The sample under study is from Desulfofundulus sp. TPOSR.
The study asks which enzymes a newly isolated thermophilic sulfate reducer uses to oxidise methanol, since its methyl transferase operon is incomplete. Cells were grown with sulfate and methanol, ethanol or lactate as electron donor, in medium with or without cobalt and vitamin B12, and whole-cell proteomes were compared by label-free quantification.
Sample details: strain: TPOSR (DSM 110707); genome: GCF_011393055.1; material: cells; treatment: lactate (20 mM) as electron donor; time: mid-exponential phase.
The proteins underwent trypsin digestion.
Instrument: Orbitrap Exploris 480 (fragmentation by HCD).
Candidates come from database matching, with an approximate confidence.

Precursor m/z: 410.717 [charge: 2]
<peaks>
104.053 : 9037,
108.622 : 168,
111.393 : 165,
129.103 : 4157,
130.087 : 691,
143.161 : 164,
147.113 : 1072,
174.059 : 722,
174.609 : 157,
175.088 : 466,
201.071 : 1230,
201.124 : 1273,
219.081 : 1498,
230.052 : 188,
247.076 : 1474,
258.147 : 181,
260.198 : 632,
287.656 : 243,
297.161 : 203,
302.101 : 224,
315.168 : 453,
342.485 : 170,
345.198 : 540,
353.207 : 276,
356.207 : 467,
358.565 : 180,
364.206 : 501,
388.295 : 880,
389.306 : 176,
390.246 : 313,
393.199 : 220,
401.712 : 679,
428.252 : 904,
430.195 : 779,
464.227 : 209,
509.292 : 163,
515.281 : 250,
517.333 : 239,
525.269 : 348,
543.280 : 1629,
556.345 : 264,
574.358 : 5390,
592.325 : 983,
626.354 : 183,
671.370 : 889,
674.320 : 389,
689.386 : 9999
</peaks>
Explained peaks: y(1) +K at 147.11; y(2) +I at 260.20; y(3) +K at 388.30; y(4) +E at 517.33; y(5) +G at 574.36; y(6) +D at 689.39; y(6)^2 at 345.20; b(2) +MD at 247.08; b(6) at 674.32; y(1)-18 at 129.10; y(1)-17 at 130.09; y(5)-18 at 556.35; y(6)-18 at 671.37; a(2) at 219.08; prec-18^2 at 401.71; int(EK) at 258.15; int(DGE) at 302.10; int(GEK) at 315.17; int(GEKI) at 428.25; int(DGEK) at 430.20; imm(M) at 104.05
Likeliest peptide: MDGEKIK - 99%
Chemical formula: C34H61N9O12S
Calculated monoisotopic mass: 819.4160 Da
Matched intensity: 79%
Cleavages seen: 6 of 6
Neutral mass: 819.419 Da